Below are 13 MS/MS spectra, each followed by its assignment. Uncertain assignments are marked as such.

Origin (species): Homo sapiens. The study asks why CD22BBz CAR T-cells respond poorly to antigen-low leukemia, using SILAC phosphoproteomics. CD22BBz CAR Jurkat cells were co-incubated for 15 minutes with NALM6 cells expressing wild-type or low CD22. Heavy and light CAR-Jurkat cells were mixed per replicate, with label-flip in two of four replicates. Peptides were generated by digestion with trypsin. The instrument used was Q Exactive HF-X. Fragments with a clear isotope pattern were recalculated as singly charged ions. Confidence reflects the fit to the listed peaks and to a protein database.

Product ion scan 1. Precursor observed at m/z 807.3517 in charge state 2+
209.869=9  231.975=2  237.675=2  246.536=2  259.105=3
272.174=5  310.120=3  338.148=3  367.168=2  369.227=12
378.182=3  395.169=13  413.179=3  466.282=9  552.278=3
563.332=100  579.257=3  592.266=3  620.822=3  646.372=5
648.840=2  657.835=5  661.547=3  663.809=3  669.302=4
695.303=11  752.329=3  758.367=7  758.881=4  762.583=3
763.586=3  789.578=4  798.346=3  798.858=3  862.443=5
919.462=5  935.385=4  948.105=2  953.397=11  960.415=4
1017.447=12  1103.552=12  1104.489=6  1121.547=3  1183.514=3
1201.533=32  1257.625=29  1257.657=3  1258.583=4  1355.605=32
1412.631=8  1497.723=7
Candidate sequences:
1. SGGGPGPSGSET[Phospho]PPPPR (fairly high)
2. SGGGPGPSGS[Phospho]ETPPPPR (very low)
Chemical formula: C64H101N20O27P; Mass error: +0.4 ppm; Bonds covered: 10 of 16; Species: Homo sapiens
Ions assigned under the best match: [(563.332, "y5"), (1355.605, "y13"), (1201.533, "y11"), (1257.625, "y13-H3PO4"), (395.169, "b6-H2O"), (1103.552, "y11-H3PO4"), (369.227, "y3"), (1017.447, "y9"), (953.397, "b12-H3PO4"), (466.282, "y4"), (1412.631, "y14"), (758.367, "precursor-H3PO4²⁺"), (1104.489, "y10"), (862.443, "y8-H3PO4"), (919.462, "y9-H3PO4"), (272.174, "y2"), (646.372, "y6-H3PO4"), (657.835, "y14-H3PO4²⁺"), (960.415, "y8"), (669.302, "y13-H2O²⁺"), (413.179, "b6"), (552.278, "y11-H3PO4²⁺"), (579.257, "b8-H2O"), (798.346, "precursor-H2O²⁺"), (259.105, "b4"), (1183.514, "y11-H2O"), (592.266, "y11-H2O²⁺"), (338.148, "b5-H2O")]

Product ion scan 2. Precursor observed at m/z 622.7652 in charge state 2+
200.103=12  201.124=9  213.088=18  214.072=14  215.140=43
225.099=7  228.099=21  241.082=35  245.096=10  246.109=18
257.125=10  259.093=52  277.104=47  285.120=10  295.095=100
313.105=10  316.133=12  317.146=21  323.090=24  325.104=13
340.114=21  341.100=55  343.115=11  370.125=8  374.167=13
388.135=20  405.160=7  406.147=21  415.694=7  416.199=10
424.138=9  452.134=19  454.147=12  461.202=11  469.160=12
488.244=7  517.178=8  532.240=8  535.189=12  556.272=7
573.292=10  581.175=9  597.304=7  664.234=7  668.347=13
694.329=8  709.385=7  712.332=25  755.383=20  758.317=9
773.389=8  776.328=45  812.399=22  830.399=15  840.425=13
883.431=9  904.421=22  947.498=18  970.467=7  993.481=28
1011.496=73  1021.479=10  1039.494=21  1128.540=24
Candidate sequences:
1. ELKPM[Oxidation]ASGAS[Phospho]SA (low)
2. ELKPM[Oxidation]ASGASS[Phospho]A (low)
Species: Homo sapiens
Ions assigned under the best match: [(776.328, "y9-H3PO4"), (215.140, "a2"), (812.399, "b8-H2O"), (904.421, "y10-H3PO4"), (317.146, "y4-H3PO4"), (755.383, "b7-H2O"), (246.109, "y3-H3PO4"), (830.399, "b8"), (374.167, "y5-H3PO4"), (668.347, "b6-H2O"), (316.133, "internal PM[Oxidation]A"), (461.202, "y6-H3PO4"), (883.431, "b9-H2O"), (773.389, "b7"), (532.240, "y7-H3PO4"), (597.304, "b5-H2O"), (970.467, "b10-H3PO4"), (709.385, "b7-CH4SO")]

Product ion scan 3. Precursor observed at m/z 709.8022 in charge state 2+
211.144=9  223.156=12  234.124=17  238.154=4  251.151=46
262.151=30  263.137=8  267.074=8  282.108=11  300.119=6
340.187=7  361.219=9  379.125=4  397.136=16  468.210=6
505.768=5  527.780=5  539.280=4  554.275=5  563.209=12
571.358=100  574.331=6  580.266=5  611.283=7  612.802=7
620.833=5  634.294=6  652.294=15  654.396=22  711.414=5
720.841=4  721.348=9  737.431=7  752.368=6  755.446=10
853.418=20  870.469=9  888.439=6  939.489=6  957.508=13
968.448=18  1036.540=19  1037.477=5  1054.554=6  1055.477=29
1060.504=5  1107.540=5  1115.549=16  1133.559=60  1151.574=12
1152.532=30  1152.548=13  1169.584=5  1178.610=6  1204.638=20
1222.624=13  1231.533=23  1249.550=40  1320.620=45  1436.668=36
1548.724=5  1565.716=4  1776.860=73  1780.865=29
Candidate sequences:
1. VS[Phospho]PSDTT[Phospho]PLVSR (high)
Chemical formula: C53H93N15O26P2; Mass error: +0.5 ppm; Bonds covered: 8 of 11; Species: Homo sapiens
Ions assigned: [(571.358, "y5"), (262.151, "y2"), (1152.532, "y10"), (1055.477, "y9"), (654.396, "y6-H3PO4"), (853.418, "y7"), (968.448, "y8"), (957.508, "y9-H3PO4"), (282.108, "internal PSD-H2O"), (755.446, "y7-H3PO4"), (361.219, "y3"), (870.469, "y8-H3PO4"), (267.074, "b2"), (611.283, "y11-H3PO4²⁺"), (300.119, "internal PSD"), (1054.554, "y10-H3PO4"), (468.210, "b5-H3PO4"), (752.368, "y6"), (527.780, "y10-H3PO4²⁺")]

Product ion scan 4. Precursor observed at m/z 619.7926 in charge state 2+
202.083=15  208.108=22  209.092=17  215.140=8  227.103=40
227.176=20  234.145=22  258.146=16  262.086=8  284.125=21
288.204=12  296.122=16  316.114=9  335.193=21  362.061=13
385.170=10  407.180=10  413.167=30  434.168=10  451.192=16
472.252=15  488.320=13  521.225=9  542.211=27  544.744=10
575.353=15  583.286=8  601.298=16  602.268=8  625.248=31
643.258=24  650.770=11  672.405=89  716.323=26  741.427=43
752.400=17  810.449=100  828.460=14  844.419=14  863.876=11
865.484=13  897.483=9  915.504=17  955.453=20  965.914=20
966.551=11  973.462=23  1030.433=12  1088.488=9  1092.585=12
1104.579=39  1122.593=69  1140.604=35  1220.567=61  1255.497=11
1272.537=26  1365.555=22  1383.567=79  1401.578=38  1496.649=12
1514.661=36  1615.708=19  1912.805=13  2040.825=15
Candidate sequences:
1. QPSSS[Phospho]PSSIIR (fairly high)
Chemical formula: C48H84N15O21P; Mass error: +0.2 ppm; Bonds covered: 4 of 10; Species: Homo sapiens
Ions assigned: [(672.405, "y6"), (741.427, "y7-H3PO4"), (208.108, "b2-H2O"), (915.504, "y9-H3PO4"), (209.092, "b2-NH3"), (296.122, "b3-NH3"), (575.353, "y5"), (828.460, "y8-H3PO4"), (488.320, "y4"), (288.204, "y2")]

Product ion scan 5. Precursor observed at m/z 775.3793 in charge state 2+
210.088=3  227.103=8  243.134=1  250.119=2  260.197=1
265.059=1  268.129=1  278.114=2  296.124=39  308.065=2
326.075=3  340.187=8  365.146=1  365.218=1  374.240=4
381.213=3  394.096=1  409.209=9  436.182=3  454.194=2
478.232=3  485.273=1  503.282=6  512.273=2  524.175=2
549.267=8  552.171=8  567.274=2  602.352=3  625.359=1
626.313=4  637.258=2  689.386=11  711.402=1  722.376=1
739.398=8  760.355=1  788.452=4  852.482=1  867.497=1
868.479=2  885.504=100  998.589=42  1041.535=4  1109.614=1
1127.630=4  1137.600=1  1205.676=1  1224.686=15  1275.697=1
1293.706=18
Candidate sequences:
1. ASS[Phospho]PELPVSVENIK (fairly high)
2. AS[Phospho]SPELPVSVENIK (very low)
Chemical formula: C64H109N16O26P; Mass error: +0.3 ppm; Bonds covered: 10 of 13; Species: Homo sapiens
Ions assigned under the best match: [(885.504, "y8"), (998.589, "y9"), (1293.706, "y12-H3PO4"), (1224.686, "y11"), (689.386, "y6"), (227.103, "internal PE"), (340.187, "internal PEL"), (552.171, "b5"), (503.282, "y4"), (788.452, "y7"), (374.240, "y3"), (626.313, "internal PVSVEN"), (1127.630, "y10"), (326.075, "b3"), (602.352, "y5"), (868.479, "y8-NH3"), (308.065, "b3-H2O"), (567.274, "b6-H3PO4"), (512.273, "internal PVSVE"), (524.175, "a5"), (454.194, "b5-H3PO4"), (1109.614, "y10-H2O"), (867.497, "y8-H2O"), (485.273, "y4-H2O"), (243.134, "internal EL"), (265.059, "internal S[Phospho]P"), (260.197, "y2")]

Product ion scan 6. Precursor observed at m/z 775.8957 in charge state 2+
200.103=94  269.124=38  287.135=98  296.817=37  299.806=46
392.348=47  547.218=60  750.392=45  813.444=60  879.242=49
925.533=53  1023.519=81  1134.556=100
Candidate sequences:
1. AQSLQLSLADS[Phospho]PLK (very low)
2. AQSLQLS[Phospho]LADSPLK (very low)
Ions assigned under the best match: [(1134.556, "y10-NH3"), (287.135, "b3"), (200.103, "b2"), (1023.519, "y9"), (925.533, "y9-H3PO4"), (269.124, "b3-H2O")]

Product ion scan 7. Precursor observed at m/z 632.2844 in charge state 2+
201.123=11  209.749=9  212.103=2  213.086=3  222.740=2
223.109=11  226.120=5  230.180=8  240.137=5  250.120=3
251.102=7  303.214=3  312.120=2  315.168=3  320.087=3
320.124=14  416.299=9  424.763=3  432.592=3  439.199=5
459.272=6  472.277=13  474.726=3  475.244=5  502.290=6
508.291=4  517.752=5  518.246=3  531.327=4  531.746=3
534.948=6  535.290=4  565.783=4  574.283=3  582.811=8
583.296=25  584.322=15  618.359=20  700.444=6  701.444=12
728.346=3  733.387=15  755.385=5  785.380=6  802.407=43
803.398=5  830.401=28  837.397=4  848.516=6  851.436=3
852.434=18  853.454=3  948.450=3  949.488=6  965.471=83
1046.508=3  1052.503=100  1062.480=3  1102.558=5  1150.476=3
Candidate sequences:
1. LSYS[Phospho]DSDLKR (high)
Chemical formula: C50H83N14O22P; Mass error: -0.1 ppm; Bonds covered: 7 of 9; Species: Homo sapiens
Ions assigned: [(1052.503, "y9-H3PO4"), (965.471, "y8-H3PO4"), (802.407, "y7-H3PO4"), (583.296, "precursor-H3PO4²⁺"), (618.359, "y5"), (733.387, "y6"), (223.109, "internal SY-CO"), (201.123, "b2"), (416.299, "y3"), (251.102, "internal SY"), (531.327, "y4"), (1150.476, "y9"), (303.214, "y2")]

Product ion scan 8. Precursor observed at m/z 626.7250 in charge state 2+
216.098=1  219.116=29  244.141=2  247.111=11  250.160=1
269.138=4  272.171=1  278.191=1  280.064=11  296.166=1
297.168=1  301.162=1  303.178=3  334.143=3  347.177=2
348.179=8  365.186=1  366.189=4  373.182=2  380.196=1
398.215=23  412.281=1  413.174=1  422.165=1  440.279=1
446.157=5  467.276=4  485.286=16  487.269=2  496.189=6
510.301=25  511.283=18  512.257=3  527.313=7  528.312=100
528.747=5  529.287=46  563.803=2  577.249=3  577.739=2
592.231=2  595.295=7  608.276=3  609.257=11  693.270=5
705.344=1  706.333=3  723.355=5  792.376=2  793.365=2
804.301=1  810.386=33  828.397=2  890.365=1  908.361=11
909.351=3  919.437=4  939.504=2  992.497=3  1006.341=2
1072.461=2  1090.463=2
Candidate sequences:
1. M[Oxidation]VSQS[Phospho]QPGS[Phospho]R (fairly high)
Chemical formula: C42H75N15O23P2S; Mass error: -0.1 ppm; Bonds covered: 3 of 9; Species: Homo sapiens
Ions assigned: [(219.116, "a2"), (398.215, "y4-H3PO4"), (908.361, "y8-H3PO4"), (247.111, "b2"), (496.189, "y4"), (693.270, "y6-H3PO4"), (334.143, "b3"), (244.141, "y2-H3PO4"), (577.739, "precursor-H3PO4²⁺"), (1006.341, "y8"), (301.162, "y3-H3PO4")]

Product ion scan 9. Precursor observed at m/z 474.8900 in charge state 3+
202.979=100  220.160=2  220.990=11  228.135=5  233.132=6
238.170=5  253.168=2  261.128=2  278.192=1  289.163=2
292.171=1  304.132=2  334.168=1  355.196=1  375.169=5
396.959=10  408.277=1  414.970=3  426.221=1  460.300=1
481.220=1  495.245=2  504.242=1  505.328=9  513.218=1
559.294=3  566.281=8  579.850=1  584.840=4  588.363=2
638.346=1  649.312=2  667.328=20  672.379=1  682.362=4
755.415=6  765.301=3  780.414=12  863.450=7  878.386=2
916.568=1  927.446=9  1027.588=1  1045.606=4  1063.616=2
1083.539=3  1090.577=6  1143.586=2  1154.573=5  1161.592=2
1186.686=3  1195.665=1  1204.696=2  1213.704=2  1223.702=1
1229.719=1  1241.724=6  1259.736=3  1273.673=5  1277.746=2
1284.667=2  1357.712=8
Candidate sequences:
1. AVAGVM[Oxidation]ITAS[Phospho]HNR (fairly high)
Chemical formula: C55H96N19O21PS; Mass error: -0.3 ppm; Bonds covered: 5 of 12; Species: Homo sapiens
Ions assigned: [(667.328, "y6-H3PO4"), (780.414, "y7-H3PO4"), (927.446, "y8-H3PO4"), (566.281, "y5-H3PO4"), (1154.573, "y11-H3PO4"), (228.135, "internal VAG"), (375.169, "internal AGVM[Oxidation]"), (1083.539, "y10-H3PO4"), (765.301, "y6"), (304.132, "internal GVM[Oxidation]"), (495.245, "y4-H3PO4"), (289.163, "y2"), (878.386, "y7"), (426.221, "y3"), (334.168, "y6-H3PO4²⁺"), (513.218, "y8²⁺")]

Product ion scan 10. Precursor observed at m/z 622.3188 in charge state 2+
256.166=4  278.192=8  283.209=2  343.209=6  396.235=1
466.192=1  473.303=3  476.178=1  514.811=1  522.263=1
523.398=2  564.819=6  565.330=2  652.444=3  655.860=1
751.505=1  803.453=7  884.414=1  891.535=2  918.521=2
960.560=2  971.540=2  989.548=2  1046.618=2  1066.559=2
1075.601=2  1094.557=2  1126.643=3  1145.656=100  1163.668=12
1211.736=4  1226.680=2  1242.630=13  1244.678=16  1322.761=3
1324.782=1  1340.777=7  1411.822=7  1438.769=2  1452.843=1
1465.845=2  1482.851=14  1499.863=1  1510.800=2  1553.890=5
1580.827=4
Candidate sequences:
1. RAPAPLGAS[Phospho]PAR (fairly high)
Chemical formula: C50H87N18O17P; Mass error: -0.3 ppm; Bonds covered: 2 of 11; Species: Homo sapiens
Ions assigned: [(803.453, "b9-H3PO4"), (343.209, "y3"), (989.548, "y11-H3PO4"), (918.521, "y10-H3PO4"), (971.540, "b11-H3PO4"), (884.414, "b9-NH3"), (396.235, "b4")]

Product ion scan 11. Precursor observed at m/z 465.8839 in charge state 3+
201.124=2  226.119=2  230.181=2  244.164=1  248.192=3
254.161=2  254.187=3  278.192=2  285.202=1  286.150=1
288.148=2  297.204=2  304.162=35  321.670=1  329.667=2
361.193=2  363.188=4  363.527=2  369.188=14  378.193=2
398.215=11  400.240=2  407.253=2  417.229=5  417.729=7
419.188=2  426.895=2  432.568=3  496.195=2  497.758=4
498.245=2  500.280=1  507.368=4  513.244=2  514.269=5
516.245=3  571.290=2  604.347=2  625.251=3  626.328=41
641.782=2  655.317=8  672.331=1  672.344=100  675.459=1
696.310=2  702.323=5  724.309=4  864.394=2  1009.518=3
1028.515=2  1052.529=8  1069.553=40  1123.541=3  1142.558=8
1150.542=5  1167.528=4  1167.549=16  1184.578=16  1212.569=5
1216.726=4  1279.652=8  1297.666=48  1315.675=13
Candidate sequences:
1. IDGTRT[Phospho]PRDER (fairly high)
Chemical formula: C52H91N20O23P; Mass error: -0.3 ppm; Bonds covered: 6 of 10; Species: Homo sapiens
Ions assigned: [(672.344, "y5"), (626.328, "b6-H3PO4"), (1069.553, "y9-H3PO4"), (304.162, "y2"), (1184.578, "y10-H3PO4"), (369.188, "internal PRD"), (655.317, "y5-NH3"), (724.309, "b6"), (497.758, "b9-H3PO4²⁺"), (1167.528, "y9"), (1123.541, "b10-H3PO4"), (496.195, "internal GTRT[Phospho]"), (641.782, "y10²⁺"), (254.161, "internal PR"), (201.124, "a2"), (419.188, "y3"), (378.193, "y6-H3PO4²⁺"), (288.148, "y4²⁺"), (696.310, "a6"), (286.150, "y2-H2O")]

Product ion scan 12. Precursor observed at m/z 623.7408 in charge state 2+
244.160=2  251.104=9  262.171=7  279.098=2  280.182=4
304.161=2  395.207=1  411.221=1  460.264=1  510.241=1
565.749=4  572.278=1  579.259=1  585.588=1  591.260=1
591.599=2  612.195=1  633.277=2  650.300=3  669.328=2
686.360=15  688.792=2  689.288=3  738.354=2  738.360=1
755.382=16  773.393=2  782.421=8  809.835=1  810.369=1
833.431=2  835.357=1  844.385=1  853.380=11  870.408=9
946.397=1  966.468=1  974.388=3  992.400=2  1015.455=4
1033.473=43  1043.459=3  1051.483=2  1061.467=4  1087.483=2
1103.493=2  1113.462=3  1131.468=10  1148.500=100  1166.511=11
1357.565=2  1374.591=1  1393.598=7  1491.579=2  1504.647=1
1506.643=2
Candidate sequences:
1. DYDS[Phospho]PERER (high)
Chemical formula: C47H72N15O23P; Mass error: +0.6 ppm; Bonds covered: 4 of 8; Species: Homo sapiens
Ions assigned: [(1033.473, "y8-H3PO4"), (755.382, "y6-H3PO4"), (686.360, "y5"), (251.104, "a2"), (870.408, "y7-H3PO4"), (974.388, "b8-H3PO4"), (279.098, "b2"), (304.161, "y2"), (669.328, "y5-NH3"), (460.264, "y3"), (572.278, "y4-NH3")]

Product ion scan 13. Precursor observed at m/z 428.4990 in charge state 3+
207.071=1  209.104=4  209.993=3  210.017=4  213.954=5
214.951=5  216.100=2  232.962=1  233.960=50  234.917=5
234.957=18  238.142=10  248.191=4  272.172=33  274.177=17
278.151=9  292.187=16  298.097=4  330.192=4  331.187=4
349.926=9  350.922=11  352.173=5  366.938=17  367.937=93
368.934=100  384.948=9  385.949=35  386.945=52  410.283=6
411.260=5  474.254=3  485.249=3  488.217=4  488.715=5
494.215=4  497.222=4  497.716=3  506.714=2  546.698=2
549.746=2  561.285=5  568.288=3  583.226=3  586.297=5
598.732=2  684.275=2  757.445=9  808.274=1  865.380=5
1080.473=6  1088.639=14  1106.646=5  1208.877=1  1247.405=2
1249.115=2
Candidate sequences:
1. SSQC[Carbamidomethyl]HTGSS[Phospho]PR (low)
2. SSQC[Carbamidomethyl]HTGS[Phospho]SPR (very low)
Species: Homo sapiens
Ions assigned under the best match: [(272.172, "y2"), (586.297, "y6-H3PO4"), (583.226, "y5"), (485.249, "y5-H3PO4"), (549.746, "y10-H3PO4²⁺"), (546.698, "y9-NH3²⁺"), (684.275, "y6"), (598.732, "y10²⁺")]